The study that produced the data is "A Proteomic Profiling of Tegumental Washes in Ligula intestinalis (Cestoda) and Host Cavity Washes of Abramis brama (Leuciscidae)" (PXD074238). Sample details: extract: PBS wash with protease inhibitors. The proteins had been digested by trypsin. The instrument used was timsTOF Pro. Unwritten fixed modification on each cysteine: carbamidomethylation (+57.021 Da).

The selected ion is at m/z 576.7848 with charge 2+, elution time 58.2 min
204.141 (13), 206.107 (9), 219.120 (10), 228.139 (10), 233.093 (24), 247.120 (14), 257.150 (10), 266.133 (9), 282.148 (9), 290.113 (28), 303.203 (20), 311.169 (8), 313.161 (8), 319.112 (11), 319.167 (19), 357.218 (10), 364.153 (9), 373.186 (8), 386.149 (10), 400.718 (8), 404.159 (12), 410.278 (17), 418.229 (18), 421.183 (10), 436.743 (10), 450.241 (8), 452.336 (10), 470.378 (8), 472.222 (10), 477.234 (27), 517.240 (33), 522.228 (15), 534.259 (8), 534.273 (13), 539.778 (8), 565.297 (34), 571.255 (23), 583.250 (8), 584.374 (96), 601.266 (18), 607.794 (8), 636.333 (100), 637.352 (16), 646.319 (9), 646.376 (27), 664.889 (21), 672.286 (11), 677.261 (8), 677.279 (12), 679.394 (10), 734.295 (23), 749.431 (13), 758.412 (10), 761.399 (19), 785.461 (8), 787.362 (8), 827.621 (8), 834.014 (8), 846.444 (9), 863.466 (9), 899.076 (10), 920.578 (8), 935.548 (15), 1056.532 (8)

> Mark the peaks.
- 636.333: y6
- 565.297: y5
- 517.240: b5
- 290.113: b3
- 233.093: b2
- 571.255: b6-NH3
- 303.203: y3
- 418.229: y4
- 534.273: y10^2
- 749.431: y7
- 404.159: b4
- 386.149: b4-H2O
- 863.466: y8
- 846.444: y8-NH3

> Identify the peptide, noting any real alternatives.
(+27.99)-GFGNIAFDVGK
How sure: good, 90%

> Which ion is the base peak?
m/z 636.333 is identified as y6, representing the last 6 residues (AFDVGK), charge 1+.

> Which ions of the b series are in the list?
b2, b3, b4 and b5.

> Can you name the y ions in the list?
y3, y4, y5, y6, y7, y8 and y10.

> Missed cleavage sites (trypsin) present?
Missed sites: 0.